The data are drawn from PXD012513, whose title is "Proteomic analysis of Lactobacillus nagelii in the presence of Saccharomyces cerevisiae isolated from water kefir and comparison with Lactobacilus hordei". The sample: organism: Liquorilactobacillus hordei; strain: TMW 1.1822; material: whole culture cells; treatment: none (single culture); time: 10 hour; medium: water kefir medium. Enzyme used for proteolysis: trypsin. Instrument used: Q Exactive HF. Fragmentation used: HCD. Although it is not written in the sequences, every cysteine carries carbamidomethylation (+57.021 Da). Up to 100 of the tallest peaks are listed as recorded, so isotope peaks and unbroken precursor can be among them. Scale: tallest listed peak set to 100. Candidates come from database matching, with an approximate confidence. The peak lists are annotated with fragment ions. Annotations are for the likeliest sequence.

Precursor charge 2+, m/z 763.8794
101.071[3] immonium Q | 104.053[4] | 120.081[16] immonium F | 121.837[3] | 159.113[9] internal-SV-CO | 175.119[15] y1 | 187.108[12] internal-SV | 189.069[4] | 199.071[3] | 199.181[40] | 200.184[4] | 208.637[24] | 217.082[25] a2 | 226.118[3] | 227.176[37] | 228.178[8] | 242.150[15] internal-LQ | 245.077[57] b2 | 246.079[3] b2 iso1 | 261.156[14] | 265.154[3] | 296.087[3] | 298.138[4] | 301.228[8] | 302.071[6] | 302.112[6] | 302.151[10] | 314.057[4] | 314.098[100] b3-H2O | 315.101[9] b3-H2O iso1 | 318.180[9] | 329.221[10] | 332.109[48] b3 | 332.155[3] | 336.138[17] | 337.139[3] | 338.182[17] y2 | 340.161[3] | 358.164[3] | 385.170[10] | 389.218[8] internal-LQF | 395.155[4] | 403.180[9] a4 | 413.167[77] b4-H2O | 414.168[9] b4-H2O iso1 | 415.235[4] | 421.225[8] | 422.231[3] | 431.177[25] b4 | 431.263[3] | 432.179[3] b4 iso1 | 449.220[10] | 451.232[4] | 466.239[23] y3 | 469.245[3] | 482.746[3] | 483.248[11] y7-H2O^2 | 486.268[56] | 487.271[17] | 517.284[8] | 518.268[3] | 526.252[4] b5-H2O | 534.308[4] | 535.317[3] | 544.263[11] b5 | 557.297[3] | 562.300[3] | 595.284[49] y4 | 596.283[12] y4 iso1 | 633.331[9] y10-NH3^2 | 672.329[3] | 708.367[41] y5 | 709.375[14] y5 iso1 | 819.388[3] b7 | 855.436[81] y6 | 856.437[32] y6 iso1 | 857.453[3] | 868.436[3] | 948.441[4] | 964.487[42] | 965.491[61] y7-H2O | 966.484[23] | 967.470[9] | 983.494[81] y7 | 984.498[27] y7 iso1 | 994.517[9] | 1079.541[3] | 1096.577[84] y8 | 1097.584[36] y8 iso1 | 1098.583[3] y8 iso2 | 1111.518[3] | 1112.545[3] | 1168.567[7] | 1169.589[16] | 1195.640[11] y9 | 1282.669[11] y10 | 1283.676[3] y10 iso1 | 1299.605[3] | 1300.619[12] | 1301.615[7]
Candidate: DESVLQFIEQYR
Reliability: 99%
Modified residues: none | Calculated mass: 1525.7413 Da | Mass error: +1.9 ppm | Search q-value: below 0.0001 | Observed mass: 1525.744 Da | Residues whose order the peaks leave open: D1-E2